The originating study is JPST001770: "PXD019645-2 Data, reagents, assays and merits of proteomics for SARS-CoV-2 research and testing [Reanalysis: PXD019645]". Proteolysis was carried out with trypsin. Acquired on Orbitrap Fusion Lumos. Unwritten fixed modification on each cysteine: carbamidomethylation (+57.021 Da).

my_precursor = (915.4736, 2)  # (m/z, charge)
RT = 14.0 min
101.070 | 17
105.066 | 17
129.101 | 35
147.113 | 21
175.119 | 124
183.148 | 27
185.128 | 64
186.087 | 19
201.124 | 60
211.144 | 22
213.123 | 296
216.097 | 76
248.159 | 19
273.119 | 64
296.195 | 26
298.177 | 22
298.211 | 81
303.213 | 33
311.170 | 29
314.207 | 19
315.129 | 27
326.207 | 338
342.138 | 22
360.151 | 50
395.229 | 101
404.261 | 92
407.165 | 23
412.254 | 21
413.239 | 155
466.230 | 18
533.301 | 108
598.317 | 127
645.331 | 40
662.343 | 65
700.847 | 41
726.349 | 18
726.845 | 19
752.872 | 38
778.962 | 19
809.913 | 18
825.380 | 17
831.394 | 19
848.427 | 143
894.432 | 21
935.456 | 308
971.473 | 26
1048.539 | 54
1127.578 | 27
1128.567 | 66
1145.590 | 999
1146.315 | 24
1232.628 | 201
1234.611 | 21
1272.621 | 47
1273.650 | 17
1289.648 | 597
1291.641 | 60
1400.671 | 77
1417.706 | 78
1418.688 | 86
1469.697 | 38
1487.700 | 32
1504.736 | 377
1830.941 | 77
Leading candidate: [+42.0106]-GLLSQGSPLSWEETKR [99%]
Mods: acetylation on the N-terminus
Matched intensity: 88%
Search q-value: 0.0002
Measured neutral mass: 1828.933 Da
Residues the ladder does not order: G1-L2
Peak assignments: 101.070 -> imm(Q); 175.119 -> y1; 183.148 -> int(PL-CO); 185.128 -> a2; 186.087 -> int(QG); 201.124 -> int(LS); 211.144 -> int(PL); 213.123 -> b2; 216.097 -> int(SQ); 273.119 -> int(SQG); 296.195 -> int(LLS-H2O); 298.177 -> int(SPL); 298.211 -> a3; 303.213 -> y2; 314.207 -> int(LLS); 326.207 -> b3; 360.151 -> int(SQGS); 395.229 -> b4-H2O; 404.261 -> y3; 413.239 -> b4; 533.301 -> y4; 598.317 -> b6; 645.331 -> y11²⁺; 662.343 -> y5; 700.847 -> y12-NH3²⁺; 752.872 -> y13²⁺; 831.394 -> y6-NH3; 848.427 -> y6; 935.456 -> y7; 1048.539 -> y8; 1127.578 -> y9-H2O; 1128.567 -> y9-NH3; 1145.590 -> y9; 1232.628 -> y10; 1272.621 -> y11-NH3; 1289.648 -> y11; 1400.671 -> y12-NH3; 1417.706 -> y12; 1487.700 -> y13-NH3; 1504.736 -> y13